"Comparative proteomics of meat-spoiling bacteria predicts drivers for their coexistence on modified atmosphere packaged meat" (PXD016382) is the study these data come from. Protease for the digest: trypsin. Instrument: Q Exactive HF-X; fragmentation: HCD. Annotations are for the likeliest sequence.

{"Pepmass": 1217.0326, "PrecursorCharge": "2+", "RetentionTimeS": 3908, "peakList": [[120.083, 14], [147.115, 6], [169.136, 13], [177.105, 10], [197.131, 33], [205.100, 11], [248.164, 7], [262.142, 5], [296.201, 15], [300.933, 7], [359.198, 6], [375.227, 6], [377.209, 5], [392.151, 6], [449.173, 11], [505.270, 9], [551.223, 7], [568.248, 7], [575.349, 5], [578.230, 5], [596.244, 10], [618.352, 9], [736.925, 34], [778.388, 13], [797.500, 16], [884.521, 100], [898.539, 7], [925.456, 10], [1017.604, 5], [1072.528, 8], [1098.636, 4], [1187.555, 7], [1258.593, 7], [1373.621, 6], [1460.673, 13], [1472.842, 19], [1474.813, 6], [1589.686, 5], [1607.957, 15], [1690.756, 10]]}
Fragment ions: y1 +K 147.12; y2 +T 248.16; y3 +E 377.21; y4 +Q 505.27; y5 +L 618.35; y6 +C[Carbamidomethyl] 778.39; y7 +F 925.46; y8 +F 1072.53; y9 +D 1187.56; y10 +A 1258.59; y11 +D 1373.62; y13 +ES 1589.69; y14 +T 1690.76; b2 +GF 205.10; b4 +ED 449.17; b5 +F 596.24; y3-H2O 359.20; b5-H2O 578.23; a2 177.11; a5 568.25; int FED 392.15; imm(F) 120.08
Best match: GFEDFFTESDADFFC[Carbamidomethyl]LQETK - 99%
Mass error: +14.5 ppm; Intensity explained: 37%; Observed mass: 2432.051 Da